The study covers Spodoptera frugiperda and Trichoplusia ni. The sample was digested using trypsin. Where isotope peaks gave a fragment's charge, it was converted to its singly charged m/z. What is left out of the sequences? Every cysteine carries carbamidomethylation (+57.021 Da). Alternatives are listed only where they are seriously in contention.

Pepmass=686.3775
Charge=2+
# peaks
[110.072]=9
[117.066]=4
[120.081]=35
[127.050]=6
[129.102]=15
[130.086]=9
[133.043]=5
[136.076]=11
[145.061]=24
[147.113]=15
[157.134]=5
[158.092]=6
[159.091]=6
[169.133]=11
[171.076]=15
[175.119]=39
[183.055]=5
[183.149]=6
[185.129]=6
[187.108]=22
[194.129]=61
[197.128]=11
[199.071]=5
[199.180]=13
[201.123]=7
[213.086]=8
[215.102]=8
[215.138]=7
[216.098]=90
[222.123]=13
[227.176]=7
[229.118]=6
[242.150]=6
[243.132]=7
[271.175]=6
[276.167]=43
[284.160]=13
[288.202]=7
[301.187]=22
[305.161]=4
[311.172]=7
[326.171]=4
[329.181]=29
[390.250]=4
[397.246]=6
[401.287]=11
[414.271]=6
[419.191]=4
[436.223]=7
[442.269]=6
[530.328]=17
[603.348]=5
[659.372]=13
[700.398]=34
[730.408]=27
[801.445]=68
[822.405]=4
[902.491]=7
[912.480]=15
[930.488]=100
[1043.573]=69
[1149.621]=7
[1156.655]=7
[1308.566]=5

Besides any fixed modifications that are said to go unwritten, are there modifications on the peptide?
No, none to report.

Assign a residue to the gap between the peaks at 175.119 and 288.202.
The two peaks differ by 113.083; this matches leucine or isoleucine (L/I), residue mass 113.084.

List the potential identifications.
SGALLEAAEELLR, 99%

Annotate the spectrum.
117.066 a2 | 127.050 b2-H2O | 145.061 b2 | 157.134 internal-AL-CO | 158.092 y1-NH3 | 175.119 y1 | 185.129 internal-AL | 199.180 internal-LL-CO | 215.138 internal-LE-CO | 216.098 b3 | 227.176 internal-LL | 242.150 internal-GAL | 243.132 internal-LE | 271.175 y2-NH3 | 288.202 y2 | 301.187 a4 | 311.172 b4-H2O | 329.181 b4 | 401.287 y3 | 414.271 a5 | 442.269 b5 | 530.328 y4 | 659.372 y5 | 730.408 y6 | 801.445 y7 | 912.480 y8-H2O | 930.488 y8 | 1043.573 y9 | 1156.655 y10

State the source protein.
T-complex protein 1 subunit theta (LOC118276309, A0A2H1VHH7, Spodoptera frugiperda), residues 108 to 120; it is shared, with other genes numbering 1.

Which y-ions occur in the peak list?
y1, y2, y3, y4, y5, y6, y7, y8, y9 and y10.

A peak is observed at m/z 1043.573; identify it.
The signal at m/z 1043.573 is annotated y9: the last 9 residues (LEAAEELLR), charge 1+.

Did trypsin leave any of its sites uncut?
It has none.